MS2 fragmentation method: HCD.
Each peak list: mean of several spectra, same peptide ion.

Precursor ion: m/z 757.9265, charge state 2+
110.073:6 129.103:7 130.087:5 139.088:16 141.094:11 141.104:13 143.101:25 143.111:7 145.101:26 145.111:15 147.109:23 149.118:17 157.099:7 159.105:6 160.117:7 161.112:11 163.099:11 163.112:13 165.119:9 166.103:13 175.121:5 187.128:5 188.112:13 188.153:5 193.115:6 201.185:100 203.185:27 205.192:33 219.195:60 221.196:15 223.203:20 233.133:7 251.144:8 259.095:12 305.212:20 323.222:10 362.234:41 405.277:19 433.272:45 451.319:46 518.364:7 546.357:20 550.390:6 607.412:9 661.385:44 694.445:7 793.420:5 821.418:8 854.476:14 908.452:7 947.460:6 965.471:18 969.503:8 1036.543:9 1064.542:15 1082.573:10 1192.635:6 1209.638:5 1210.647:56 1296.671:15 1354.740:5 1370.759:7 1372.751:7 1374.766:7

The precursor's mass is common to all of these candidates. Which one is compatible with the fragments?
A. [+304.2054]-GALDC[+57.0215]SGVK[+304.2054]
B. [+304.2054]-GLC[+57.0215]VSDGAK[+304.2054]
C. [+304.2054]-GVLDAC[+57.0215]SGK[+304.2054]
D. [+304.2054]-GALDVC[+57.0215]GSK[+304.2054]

[+304.2054]-GALDC[+57.0215]SGVK[+304.2054], option A. Series b and y, matched ions: 14 for A, 4 for B, 3 for C and 9 for D.

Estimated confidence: very high
Fragment annotation: intact tag (305.212), b1 (362.234), a2 (405.277), b2 (433.272), y1 (451.319), a3 (518.364), b3 (546.357), y2 (550.390), y3 (607.412), b4 (661.385), y4 (694.445), a5 (793.420), b5 (821.418), y5 (854.476), b6 (908.452), b7-H2O (947.460), b7 (965.471), y6 (969.503), a8 (1036.543), b8 (1064.542)